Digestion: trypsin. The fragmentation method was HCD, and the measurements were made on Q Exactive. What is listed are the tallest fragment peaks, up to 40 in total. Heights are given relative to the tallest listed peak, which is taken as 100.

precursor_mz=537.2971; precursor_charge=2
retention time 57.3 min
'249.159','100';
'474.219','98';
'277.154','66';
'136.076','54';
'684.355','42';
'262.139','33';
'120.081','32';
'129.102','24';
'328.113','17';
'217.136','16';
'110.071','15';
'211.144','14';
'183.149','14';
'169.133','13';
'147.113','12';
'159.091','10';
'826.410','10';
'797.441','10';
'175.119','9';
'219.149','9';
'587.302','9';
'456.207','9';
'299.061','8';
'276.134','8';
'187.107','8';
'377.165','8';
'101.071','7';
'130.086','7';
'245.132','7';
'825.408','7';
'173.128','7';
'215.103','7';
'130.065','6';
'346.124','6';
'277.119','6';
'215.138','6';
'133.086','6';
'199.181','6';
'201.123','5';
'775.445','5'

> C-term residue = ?
Residue: lysine (K).

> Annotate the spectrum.
147.113  y1+ +K
262.139  y2+ +D
377.165  y3+ +D
474.219  y4+ +P
587.302  y5+ +L
684.355  y6+ +P
797.441  y7+ +I
277.154  b2+ +IY
129.102  y1-H2O+
130.086  y1-NH3+
456.207  y4-H2O+
249.159  a2+
183.149  internal IP-CO
211.144  internal IP
328.113  internal PDD
136.076  immonium Y

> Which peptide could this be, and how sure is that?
{"IYIPLPDDK": "99%"}

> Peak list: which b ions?
b2.

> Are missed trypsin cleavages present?
No.